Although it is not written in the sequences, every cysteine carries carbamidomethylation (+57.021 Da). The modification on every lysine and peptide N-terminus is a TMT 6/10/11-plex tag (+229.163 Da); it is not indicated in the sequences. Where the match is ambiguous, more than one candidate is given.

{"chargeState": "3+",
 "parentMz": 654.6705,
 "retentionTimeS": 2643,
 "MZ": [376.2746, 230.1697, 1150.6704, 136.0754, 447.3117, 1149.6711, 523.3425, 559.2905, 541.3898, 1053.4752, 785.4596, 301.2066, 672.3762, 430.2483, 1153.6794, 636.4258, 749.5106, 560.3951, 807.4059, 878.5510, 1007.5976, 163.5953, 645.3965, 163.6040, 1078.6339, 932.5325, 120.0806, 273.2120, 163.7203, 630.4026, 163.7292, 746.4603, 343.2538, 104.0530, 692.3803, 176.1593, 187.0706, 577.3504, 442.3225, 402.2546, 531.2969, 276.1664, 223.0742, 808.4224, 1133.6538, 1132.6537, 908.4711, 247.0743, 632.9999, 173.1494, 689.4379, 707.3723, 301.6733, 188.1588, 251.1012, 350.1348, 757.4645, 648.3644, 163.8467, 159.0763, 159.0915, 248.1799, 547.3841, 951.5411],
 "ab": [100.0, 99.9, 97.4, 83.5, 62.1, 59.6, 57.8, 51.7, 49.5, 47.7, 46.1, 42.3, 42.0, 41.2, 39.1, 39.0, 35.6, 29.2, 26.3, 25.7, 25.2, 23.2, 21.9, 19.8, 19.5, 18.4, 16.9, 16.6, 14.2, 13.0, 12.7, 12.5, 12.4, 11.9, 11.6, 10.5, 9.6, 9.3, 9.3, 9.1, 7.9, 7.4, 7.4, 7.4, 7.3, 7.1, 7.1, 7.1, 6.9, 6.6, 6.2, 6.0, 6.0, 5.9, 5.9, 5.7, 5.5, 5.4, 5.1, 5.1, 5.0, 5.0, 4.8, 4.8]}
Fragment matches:
| m/z | ion |
|---|---|
| 376.2746 | y1 |
| 230.1697 | tag ion |
| 136.0754 | Imm-Y |
| 447.3117 | y2 |
| 1053.4752 | b7 |
| 560.3951 | y3 |
| 807.4059 | b5 |
| 746.4603 | y5 |
| 104.0530 | Imm-M |
| 692.3803 | b4 |
| 577.3504 | b3 |
| 689.4379 | y4 |
| 350.1348 | internal YGE |
What it could be:
  YALDDMDYGELAK - almost certain, 98%
Mods: only the fixed ones; Molecular formula: C82[13C]8H138N16[15N]2O28S; Theoretical neutral mass: 1960.9858 Da; Precursor error: +2.0 ppm; Source protein: Bacterioferritin (DQK91_16975, A0A6P1ZEG7); Position in protein: 33-45; Taxon: Oceanidesulfovibrio marinus; Observed mass: 1960.990 Da; Specificity: one end was not made by the enzyme

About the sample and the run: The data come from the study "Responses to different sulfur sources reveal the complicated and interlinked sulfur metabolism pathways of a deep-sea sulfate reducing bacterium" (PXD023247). The biological source of the sample is Oceanidesulfovibrio marinus. Recorded for this sample: run type: fraction series; strain: CS1; material: cells. For digestion, trypsin was used. Note that the data were acquired on Q Exactive Plus with HCD fragmentation.